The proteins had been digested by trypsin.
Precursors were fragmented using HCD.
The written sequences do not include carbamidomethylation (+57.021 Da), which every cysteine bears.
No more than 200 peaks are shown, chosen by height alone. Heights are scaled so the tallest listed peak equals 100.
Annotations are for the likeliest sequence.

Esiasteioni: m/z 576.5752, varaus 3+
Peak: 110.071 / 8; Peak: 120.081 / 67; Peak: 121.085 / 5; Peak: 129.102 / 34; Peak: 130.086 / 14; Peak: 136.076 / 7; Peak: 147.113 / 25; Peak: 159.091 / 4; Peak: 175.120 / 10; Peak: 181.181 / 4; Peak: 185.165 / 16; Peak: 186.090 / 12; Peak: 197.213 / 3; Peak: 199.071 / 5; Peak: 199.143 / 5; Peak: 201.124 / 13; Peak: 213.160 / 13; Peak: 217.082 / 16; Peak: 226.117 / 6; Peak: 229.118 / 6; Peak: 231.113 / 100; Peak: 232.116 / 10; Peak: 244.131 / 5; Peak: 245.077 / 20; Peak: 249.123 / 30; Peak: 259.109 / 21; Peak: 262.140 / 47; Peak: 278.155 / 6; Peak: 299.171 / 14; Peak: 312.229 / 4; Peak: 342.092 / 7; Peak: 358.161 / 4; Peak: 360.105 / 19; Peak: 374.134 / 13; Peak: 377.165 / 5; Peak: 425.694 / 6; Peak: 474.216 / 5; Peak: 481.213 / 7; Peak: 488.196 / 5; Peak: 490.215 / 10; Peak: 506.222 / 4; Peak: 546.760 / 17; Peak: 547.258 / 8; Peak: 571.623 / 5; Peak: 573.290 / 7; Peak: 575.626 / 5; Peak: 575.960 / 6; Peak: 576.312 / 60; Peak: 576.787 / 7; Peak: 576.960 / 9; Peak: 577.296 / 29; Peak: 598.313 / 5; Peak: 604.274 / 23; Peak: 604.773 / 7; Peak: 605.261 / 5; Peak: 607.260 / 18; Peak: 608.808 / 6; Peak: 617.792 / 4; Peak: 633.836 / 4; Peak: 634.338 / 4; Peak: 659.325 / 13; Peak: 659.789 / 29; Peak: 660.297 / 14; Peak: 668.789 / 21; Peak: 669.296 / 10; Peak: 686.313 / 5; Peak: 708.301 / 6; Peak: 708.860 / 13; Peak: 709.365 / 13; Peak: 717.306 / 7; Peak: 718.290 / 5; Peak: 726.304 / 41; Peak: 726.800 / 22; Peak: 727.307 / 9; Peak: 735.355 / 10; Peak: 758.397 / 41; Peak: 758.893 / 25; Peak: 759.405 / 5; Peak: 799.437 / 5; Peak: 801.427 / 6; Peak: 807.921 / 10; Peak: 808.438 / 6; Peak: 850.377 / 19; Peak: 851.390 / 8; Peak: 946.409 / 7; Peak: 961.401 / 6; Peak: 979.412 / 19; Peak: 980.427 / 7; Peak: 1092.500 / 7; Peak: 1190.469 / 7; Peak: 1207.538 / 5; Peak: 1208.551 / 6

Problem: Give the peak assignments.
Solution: imm. F (120.081) | y2 (262.140) | y12^2 (726.304) | y1-H2O (129.102) | a2 (249.123) | y11-H2O^2 (659.789) | y1 (147.113) | y10^2 (604.274) | y12^2 13C (726.800) | y11^2 (668.789) | b2-H2O (259.109) | internal DE (245.077) | y8 (979.412) | y7 (850.377) | internal DED (360.105) | y5 (607.260) | y9^2 (546.760) | internal DE-CO (217.082) | y1-NH3 (130.086) | y11-H2O^2 13C (660.297) | b3-H2O (374.134) | internal DL-CO (201.124) | y8^2 (490.215) | y6 (735.355) | y11^2 13C (669.296) | y12^2 13C2 (727.307) | y9^2 13C (547.258) | y12-H2O^2 (717.306) | internal DED-H2O (342.092) | y8-H2O^2 (481.213) | y9 (1092.500) | y10^2 13C (604.773) | y8-H2O (961.401) | y7^2 (425.694) | internal DL (229.118) | y10 13C (1208.551) | y10 (1207.538) | internal EDKT (474.216) | y4-H2O (488.196) | imm. F 13C (121.085) | y3 (377.165) | y2-H2O (244.131) | internal EDL (358.161)

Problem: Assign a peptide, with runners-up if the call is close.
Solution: EFDEDLEDKTEN[+0.9840]DK
How sure: 99%